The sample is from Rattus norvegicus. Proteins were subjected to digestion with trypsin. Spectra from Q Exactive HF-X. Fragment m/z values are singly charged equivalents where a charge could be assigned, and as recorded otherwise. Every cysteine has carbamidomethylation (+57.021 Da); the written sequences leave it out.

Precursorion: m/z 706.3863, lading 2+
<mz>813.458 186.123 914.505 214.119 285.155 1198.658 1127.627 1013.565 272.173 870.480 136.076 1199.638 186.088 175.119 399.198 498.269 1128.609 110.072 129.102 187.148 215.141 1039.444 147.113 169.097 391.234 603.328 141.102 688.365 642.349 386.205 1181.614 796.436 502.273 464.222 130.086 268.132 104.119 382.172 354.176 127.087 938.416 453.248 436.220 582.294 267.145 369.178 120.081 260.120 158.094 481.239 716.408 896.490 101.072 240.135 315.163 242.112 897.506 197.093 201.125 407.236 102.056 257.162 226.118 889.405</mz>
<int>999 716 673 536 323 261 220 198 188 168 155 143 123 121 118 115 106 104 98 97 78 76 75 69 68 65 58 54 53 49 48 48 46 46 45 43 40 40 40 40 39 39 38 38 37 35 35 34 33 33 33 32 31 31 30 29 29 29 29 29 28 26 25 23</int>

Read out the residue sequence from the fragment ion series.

The precursor at m/z 706.3863, charge 2+, has a neutral mass of 1410.758 Da.

y ladder (C-terminus first), start = water + proton (19.018):
y1 175.119: +156.101 = R
y? 502.273: +327.154 = unidentified residues
y? 603.328: +101.055 = T
y? 716.408: +113.080 = L/I
y? 813.458: +97.050 = P
y? 914.505: +101.047 = T
y? 1013.565: +99.060 = V
y? 1127.627: +114.062 = N
y? 1198.658: +71.031 = A
From the final y ion to the whole peptide (MH+): 213.11 = a gap that could be G + R, or N + V

b series (read from the N-terminus; start 1.007, a proton):
b2 214.119: +213.112 = a gap that could be G + R, or N + V
b3 285.155: +71.036 = A
b4 399.198: +114.043 = N
b5 498.269: +99.071 = V

Partial sequence: [gap 213.112]ANVTPLT[gap 327.154]R. L = Leu or Ile.

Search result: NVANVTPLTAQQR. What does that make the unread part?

213.112: NV, 213.111 by calculation
327.154: AQQ, 327.154 by calculation
Peptide mass: 1410.758 Da (calculated).

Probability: 99%
Explained peaks:
- y7, 813.458
- a2, 186.123
- y8, 914.505
- b2, 214.119
- b3, 285.155
- y11, 1198.658
- y10, 1127.627
- y9, 1013.565
- int AN, 186.088
- y1, 175.119
- b4, 399.198
- b5, 498.269
- int LT, 215.141
- y5, 603.328
- int ANVT, 386.205
- y11-NH3, 1181.614
- y7-NH3, 796.436
- y4, 502.273
- b3-NH3, 268.132
- b4-NH3, 382.172
- b6-NH3, 582.294
- b3-H2O, 267.145
- y1-NH3, 158.094
- b5-NH3, 481.239
- y6, 716.408
- y8-H2O, 896.490
- immonium Q, 101.072
- b2-NH3, 197.093
- int VT, 201.125
- y7++, 407.236
- a3, 257.162